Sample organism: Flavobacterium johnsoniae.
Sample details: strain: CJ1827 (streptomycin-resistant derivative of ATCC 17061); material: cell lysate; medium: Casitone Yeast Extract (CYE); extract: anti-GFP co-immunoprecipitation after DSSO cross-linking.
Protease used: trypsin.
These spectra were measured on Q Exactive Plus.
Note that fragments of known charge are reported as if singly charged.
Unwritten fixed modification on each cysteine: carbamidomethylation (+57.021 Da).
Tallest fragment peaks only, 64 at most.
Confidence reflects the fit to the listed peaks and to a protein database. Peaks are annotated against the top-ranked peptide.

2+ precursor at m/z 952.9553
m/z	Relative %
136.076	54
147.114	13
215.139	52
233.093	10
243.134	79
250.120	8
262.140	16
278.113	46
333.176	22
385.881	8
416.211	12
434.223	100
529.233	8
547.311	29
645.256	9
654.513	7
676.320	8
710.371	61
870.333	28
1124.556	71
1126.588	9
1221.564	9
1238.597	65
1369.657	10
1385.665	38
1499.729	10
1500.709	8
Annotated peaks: 1124.556 [b10] | 1238.597 [b11] | 136.076 [immonium Y] | 333.176 [y3] | 262.140 [y2] | 147.114 [y1] | 1221.564 [b11-NH3]
Sequence: GITLYEFSNVNYNGADK
Reliability: 90%
Also possible: none close
PTMs: none
Elemental formula: C85H125N21O29
Theoretical neutral mass: 1903.8952 Da
Matched intensity: 32%